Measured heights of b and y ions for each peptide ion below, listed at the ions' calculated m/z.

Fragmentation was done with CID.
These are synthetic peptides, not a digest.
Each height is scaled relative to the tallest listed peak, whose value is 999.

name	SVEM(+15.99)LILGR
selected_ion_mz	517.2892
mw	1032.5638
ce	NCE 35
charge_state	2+
Product m/z,int,Annotation
175.119,60,y1+
187.108,140,b2+
229.658,30,y4++
232.140,779,y2+
316.150,70,b3+
345.224,919,y3+
359.718,70,y6++
424.239,999,y7++
458.309,490,y4+
463.186,170,b4+
473.773,150,y8++
571.393,290,y5+
576.270,310,b5+
689.354,589,b6+
718.428,250,y6+
802.438,799,b7+
847.471,519,y7+
859.459,80,b8+
//

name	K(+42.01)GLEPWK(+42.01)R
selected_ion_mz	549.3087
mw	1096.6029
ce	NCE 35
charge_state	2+
Product m/z,int,Annotation
175.119,30,y1+
228.134,110,b2+
341.218,320,b3+
345.224,40,y2+
470.261,470,b4+
531.304,30,y3+
628.357,999,y4+
753.393,20,b6+
757.399,280,y5+
870.483,110,y6+
923.499,80,b7+
927.505,50,y7+
//

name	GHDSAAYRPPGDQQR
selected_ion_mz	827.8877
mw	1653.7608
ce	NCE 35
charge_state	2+
Product m/z,int,Annotation
303.178,10,y2+
310.115,30,b3+
397.147,20,b4+
399.199,10,y7++
431.236,679,y3+
468.184,20,b5+
539.221,70,b6+
594.299,10,y10++
603.284,20,y5+
629.818,50,y11++
673.334,979,y12++
700.337,20,y6+
702.284,60,b7+
730.847,160,y13++
740.832,20,b14++
797.390,729,y7+
799.377,50,y14++
858.385,270,b8+
953.491,10,y8+
1109.512,30,b11+
1187.592,10,y10+
1224.539,999,b12+
1352.598,20,b13+
1480.656,50,b14+
//